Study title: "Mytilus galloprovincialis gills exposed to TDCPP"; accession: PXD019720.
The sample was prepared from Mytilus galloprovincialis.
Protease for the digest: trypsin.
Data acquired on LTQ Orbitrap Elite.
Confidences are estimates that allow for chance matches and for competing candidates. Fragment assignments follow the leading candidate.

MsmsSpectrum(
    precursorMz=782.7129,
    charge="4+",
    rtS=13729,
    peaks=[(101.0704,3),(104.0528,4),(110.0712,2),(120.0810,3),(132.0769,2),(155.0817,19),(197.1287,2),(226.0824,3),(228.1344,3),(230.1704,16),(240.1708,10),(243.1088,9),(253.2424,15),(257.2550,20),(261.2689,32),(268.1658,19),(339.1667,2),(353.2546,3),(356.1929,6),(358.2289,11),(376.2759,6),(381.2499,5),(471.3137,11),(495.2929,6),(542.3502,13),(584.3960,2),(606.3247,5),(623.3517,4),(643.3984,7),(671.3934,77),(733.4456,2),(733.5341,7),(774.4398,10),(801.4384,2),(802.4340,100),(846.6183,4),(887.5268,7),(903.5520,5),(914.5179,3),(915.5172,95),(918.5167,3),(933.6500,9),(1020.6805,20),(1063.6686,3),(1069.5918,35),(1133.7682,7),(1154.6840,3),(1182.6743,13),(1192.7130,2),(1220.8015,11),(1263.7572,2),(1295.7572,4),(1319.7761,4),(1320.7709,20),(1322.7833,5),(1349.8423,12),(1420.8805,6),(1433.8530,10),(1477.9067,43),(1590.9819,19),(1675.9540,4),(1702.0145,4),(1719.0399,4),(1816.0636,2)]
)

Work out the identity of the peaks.
101.0704 (immonium Q), 104.0528 (immonium M), 155.0817 (int PG), 228.1344 (int LN), 230.1704 (cleaved tag), 243.1088 (int NQ), 268.1658 (int LPG), 356.1929 (int LNQ), 358.2289 (b1), 376.2759 (y1), 381.2499 (int LPGI), 471.3137 (b2), 495.2929 (int PGILN), 542.3502 (b3), 623.3517 (int PGILNQ), 643.3984 (a4), 671.3934 (b4), 733.5341 (y2), 774.4398 (a5), 802.4340 (b5), 846.6183 (y3), 887.5268 (a6), 915.5172 (b6), 933.6500 (y4), 1020.6805 (y5), 1069.5918 (b8), 1133.7682 (y6), 1154.6840 (a9), 1182.6743 (b9), 1220.8015 (y7), 1295.7572 (b10), 1349.8423 (y8), 1420.8805 (y9), 1477.9067 (y10), 1590.9819 (y11), 1702.0145 (y12-NH3), 1719.0399 (y12), 1816.0636 (y13-NH3)

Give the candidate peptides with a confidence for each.
(tmt)-QIAEMLPGILNQLGAESLSSLK(tmt)K(tmt), probability 99%

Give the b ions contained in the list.
b1, b2, b3, b4, b5, b6, b8, b9 and b10.

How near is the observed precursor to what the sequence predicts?
The m/z calculates to 782.7146, so the error is -2.2 ppm.

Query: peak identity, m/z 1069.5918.
The identity of the m/z 1069.5918 peak is b8: the first 8 residues (QIAEMLPG), charge 1+.

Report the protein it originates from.
Transcription factor BTF3 (MGAL_10B036827, A0A8B6DZY1), residues 93 to 115.